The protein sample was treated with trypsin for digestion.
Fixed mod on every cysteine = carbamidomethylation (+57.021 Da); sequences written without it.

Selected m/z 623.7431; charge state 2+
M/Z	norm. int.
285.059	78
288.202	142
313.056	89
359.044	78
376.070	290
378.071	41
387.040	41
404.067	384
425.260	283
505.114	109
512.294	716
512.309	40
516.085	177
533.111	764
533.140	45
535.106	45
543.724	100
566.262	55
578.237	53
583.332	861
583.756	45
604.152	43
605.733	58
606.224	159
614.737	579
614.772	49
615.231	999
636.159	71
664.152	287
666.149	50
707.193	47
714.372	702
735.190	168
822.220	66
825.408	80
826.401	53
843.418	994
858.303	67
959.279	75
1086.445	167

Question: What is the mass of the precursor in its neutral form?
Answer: 1245.472 Da, calculated as (m/z − 1.00728) × 2.

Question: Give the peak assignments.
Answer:
y2 288.202
y3 425.260
y4 512.294
y5 583.332
y6 714.372
y7 843.418
y8 1086.445
y8 2+ 543.724
b2 404.067
b3 533.111
b4 664.152
b5 735.190
b6 822.220
b7 959.279
y7-H2O 825.408
a2 376.070
a3 505.114
a4 636.159
a5 707.193
parent-H2O 2+ 614.737
parent-NH3 2+ 615.231

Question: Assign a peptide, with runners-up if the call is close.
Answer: CY(ph)EMASHLR, very strong, 99%

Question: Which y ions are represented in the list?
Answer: y2, y3, y4, y5, y6, y7 and y8.